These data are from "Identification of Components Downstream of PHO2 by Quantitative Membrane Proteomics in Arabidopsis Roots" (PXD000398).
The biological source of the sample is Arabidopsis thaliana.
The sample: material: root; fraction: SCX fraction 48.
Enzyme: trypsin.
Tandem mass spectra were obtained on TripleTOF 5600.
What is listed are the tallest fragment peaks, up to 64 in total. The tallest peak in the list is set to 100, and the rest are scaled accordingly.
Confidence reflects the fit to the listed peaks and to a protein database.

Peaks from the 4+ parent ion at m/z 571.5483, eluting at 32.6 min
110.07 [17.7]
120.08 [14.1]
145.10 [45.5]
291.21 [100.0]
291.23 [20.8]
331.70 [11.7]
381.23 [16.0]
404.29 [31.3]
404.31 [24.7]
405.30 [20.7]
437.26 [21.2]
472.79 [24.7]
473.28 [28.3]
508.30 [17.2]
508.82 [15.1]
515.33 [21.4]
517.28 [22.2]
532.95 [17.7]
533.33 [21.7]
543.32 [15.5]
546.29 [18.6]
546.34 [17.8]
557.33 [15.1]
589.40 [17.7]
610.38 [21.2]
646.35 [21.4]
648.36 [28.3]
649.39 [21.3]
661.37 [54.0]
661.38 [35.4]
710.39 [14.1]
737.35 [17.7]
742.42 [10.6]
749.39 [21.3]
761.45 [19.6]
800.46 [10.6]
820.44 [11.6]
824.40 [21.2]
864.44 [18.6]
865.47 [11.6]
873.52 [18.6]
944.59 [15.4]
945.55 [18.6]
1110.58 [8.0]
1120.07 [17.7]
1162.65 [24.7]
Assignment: [iTRAQ4plex]-EK[iTRAQ4plex]DVIAAM[Oxidation]EQDTDELK[iTRAQ4plex] - almost certain, 99%
Mods: an iTRAQ 4-plex tag on the N-terminus, an iTRAQ 4-plex tag on K2, oxidation on M8 and an iTRAQ 4-plex tag on K16 | Chemical formula: C88[13C]9H163N22[15N]3O35S | Calculated mass: 2282.1677 Da | Explained intensity: 39% | Cleavages seen: 11 of 15 | Precursor neutral mass: 2282.164 Da | Residues whose order the peaks leave open: E1-D3, V4-I5, D11-T12
Annotation: y1 291.21 | b3 661.38 | y4 648.36 | y2 404.31 | b6^2+ 472.79 | b8 1162.65 | y3 533.33 | y3-H2O 515.33 | b9^2+ 646.35 | b5^2+ 437.26 | y6 864.44 | b5 873.52 | b7^2+ 508.30 | b10^2+ 710.39